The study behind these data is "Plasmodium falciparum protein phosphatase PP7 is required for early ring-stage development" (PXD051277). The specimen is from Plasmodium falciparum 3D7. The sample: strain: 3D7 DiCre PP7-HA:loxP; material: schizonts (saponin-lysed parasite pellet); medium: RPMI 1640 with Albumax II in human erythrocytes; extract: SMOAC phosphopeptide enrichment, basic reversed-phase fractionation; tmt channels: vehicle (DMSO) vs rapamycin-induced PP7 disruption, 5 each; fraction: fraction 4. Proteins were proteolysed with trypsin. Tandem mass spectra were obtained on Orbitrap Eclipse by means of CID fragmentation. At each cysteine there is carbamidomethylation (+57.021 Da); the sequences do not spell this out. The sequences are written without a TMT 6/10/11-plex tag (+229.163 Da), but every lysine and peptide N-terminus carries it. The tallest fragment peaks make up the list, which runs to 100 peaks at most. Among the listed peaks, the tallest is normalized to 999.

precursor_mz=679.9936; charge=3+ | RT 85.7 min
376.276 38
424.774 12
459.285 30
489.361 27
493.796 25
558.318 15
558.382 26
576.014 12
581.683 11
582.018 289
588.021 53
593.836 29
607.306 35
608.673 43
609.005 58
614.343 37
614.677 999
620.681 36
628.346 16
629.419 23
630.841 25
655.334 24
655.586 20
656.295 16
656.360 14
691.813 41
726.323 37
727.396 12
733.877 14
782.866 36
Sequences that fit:
1. NKFS[Phospho]S[Phospho]EAS[Phospho]IK 98%
Chemical formula: C72[13C]12H142N16[15N]3O32P3
Intensity explained: 17%
Bond coverage: 5 of 9
Protein match: Guanylate cyclase alpha (GCalpha, Q8IHY1)
Protein positions: 810-819
Marked peaks: 376.276: y1; 424.774: b3²⁺; 459.285: b4-H3PO4²⁺; 489.361: y2; 558.382: y3-H3PO4; 607.306: b6-H3PO4²⁺; 629.419: y4-H3PO4; 656.295: b6²⁺; 656.360: y3; 691.813: b7²⁺; 726.323: b8-H3PO4²⁺; 727.396: y4; 782.866: b9-H3PO4²⁺